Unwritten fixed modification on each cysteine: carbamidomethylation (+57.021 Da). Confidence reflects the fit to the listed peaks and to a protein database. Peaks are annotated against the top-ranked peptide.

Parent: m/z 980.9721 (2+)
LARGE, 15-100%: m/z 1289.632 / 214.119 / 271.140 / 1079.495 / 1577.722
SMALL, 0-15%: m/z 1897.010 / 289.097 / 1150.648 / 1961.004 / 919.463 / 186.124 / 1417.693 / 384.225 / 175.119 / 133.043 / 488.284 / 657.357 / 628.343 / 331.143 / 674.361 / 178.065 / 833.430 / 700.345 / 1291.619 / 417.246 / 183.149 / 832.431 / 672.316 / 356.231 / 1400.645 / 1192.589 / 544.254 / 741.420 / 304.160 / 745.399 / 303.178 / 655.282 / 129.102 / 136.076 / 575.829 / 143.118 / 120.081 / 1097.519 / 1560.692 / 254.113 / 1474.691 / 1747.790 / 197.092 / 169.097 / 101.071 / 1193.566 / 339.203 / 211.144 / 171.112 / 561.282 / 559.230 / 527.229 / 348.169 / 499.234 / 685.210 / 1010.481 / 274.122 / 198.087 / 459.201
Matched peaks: 1289.632 (y_11), 214.119 (b_2), 271.140 (b_3), 1079.495 (y_9), 1577.722 (y_13), 289.097 (int CQ), 919.463 (y_8), 186.124 (a_2), 1417.693 (y_12), 384.225 (b_4), 175.119 (y_1), 133.043 (imm. C(cam)), 488.284 (y_4), 331.143 (int GIC), 674.361 (y_5), 700.345 (y_12-H2O^2+), 417.246 (y_3), 183.149 (int PI-CO), 832.431 (y_7), 672.316 (b_6), 356.231 (a_4), 1192.589 (y_10), 544.254 (b_5), 304.160 (y_2), 745.399 (y_6), 655.282 (b_6-NH3), 143.118 (int GI-CO), 1560.692 (y_13-NH3), 254.113 (b_3-NH3), 197.092 (b_2-NH3), 101.071 (imm. Q), 339.203 (int QPI), 211.144 (int PI), 171.112 (int GI), 527.229 (b_5-NH3), 499.234 (int ICQP), 274.122 (int IC), 459.201 (int GICQ)
Proposed sequence: NVGICQPICSSAWALER - high
Calculated monoisotopic mass: 1959.9295 Da
Precursor mass error: +0.1 ppm
Share of listed intensity explained: 76%
Bonds covered: 15 of 16
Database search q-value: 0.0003
Protein match: NAD+ synthase, putative (Tb11.01.6500, Q381U8)
Location: 80-96

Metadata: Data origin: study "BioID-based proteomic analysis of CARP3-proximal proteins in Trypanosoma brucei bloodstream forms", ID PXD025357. Organism(s): Trypanosoma brucei. Conditions of this sample: material: cells; time: bloodstream form. Cleavage enzyme: trypsin. What were the spectra measured on? Q Exactive. Fragments with a clear isotope pattern were recalculated as singly charged ions.